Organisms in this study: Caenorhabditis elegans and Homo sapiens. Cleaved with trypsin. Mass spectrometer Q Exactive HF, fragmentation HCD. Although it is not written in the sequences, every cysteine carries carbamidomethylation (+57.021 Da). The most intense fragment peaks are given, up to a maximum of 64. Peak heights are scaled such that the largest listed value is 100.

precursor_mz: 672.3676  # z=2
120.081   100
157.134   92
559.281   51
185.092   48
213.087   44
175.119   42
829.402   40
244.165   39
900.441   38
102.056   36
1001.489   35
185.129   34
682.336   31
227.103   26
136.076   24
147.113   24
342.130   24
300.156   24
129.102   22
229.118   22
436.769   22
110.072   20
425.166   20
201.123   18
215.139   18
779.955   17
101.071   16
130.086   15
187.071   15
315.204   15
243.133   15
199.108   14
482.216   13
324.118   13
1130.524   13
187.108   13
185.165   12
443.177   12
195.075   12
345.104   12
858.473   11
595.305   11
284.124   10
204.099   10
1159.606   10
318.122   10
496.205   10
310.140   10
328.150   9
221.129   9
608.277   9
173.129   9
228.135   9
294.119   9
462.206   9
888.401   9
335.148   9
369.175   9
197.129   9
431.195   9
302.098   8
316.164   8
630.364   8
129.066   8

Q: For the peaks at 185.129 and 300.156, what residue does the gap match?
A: Gap 115.027: aspartate (D), residue mass 115.027.

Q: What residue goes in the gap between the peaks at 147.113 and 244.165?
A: The peaks are 97.052 apart, matching proline (P) with residue mass 97.053.

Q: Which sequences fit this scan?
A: AIDSVDLAMLAPK (confidence 99%)

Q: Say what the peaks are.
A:
- 129.102: y1-H2O
- 130.086: y1-NH3
- 147.113: y1
- 157.134: a2
- 185.129: b2
- 244.165: y2
- 300.156: b3
- 315.204: y3
- 369.175: b4-H2O
- 431.195: internal-DLAM
- 630.364: y6
- 858.473: y8
- 1159.606: y11

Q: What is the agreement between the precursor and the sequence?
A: A theoretical m/z of 672.3656 puts the error at +3.0 ppm.

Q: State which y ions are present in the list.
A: y1, y2, y3, y6, y8 and y11.

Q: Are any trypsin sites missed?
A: Zero.

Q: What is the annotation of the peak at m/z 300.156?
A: Ion b3 is the peak at m/z 300.156: the first 3 residues (AID), charge 1+.